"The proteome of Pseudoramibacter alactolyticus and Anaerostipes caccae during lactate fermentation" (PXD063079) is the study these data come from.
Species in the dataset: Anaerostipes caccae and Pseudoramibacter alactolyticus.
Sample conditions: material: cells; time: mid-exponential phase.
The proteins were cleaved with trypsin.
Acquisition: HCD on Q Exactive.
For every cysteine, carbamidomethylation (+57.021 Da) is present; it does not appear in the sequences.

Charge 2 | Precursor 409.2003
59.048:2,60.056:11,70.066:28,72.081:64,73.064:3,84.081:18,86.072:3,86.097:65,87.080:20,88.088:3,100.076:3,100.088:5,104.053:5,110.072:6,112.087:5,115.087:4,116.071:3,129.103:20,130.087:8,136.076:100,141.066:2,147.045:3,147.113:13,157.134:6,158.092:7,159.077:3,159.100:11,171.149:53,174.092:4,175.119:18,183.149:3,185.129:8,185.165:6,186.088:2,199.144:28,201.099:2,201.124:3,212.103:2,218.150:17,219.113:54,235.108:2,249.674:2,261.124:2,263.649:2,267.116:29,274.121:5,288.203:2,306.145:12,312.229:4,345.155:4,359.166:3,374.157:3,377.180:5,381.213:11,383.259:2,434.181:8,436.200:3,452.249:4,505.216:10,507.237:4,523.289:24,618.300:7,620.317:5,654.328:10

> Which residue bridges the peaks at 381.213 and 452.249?
The spacing comes out at 71.036. That corresponds to alanine (A), residue mass 71.037.

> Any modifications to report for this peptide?
No modification to report.

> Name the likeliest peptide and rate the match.
#1 YMAAYAK | 0.99

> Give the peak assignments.
136.076 -> Imm-Y; 267.116 -> a2+; 523.289 -> y5+; 129.103 -> y1-H2O+; 84.081 -> Imm-K-NH3; 218.150 -> y2+; 147.113 -> y1+; 306.145 -> AAY internal; 381.213 -> y3+; 654.328 -> y6+; 130.087 -> y1-NH3+; 274.121 -> MAA internal; 104.053 -> Imm-M; 377.180 -> AAYA internal; 452.249 -> y4+; 201.124 -> y2-NH3+

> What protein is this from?
Oxidoreductase, NAD-binding domain protein (ANACAC_02141, B0MFP2, Anaerostipes caccae), residues 282 to 288.

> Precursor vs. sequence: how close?
Theoretical m/z 409.1993; mass error +2.5 ppm.

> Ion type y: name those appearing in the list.
y1, y2, y3, y4, y5 and y6.